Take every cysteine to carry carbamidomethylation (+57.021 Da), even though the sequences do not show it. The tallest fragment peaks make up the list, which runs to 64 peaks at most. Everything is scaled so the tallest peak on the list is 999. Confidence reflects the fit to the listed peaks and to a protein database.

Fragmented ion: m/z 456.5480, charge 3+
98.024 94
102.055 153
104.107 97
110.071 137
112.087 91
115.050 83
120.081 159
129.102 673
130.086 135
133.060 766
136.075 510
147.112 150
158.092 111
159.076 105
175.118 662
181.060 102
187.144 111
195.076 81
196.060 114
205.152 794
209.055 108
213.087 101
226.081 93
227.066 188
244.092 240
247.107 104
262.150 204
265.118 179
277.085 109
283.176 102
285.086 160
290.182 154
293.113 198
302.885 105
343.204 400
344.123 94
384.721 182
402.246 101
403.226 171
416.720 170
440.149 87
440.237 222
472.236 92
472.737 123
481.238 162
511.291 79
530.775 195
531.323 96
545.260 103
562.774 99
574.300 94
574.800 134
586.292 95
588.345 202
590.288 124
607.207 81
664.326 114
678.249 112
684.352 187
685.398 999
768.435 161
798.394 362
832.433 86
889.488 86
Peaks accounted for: imm E (102.055), imm R-NH3 (112.087), imm Y (136.075), y1-NH3 (158.092), y1 (175.118), b2-H2O (226.081), b2-NH3 (227.066), b2 (244.092), internal-PGK (283.176), y6 2+ (343.204), y7-CH4SO 2+ (384.721), y3 (403.226), y7 2+ (416.720), internal-YEM[+15.9949] (440.149), y8-H2O 2+ (472.236), y8 2+ (481.238), y9-CH4SO 2+ (530.775), y4 (531.323), y9 2+ (562.774), y5 (588.345), y6 (685.398), y7-CH4SO (768.435), y7 (832.433)
Candidates, best first:
#1 DQYEM[+15.9949]PGKLDR, 99%
Modifications: oxidation on M5
Theoretical neutral mass: 1366.6187 Da
Bond coverage: 8 of 10
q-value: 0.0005
From protein: Titin (Ttn, A2ASS6)
Species: Mus musculus
Neutral mass: 1366.622 Da

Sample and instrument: Sample source (organism): Mus musculus. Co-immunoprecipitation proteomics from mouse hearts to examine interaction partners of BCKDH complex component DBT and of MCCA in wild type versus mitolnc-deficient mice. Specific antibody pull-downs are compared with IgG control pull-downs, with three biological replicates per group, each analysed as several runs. Sample conditions: treatment: anti-MCCA antibody pull-down. For digestion, trypsin was used. Acquisition details: instrument Q Exactive, fragmentation HCD.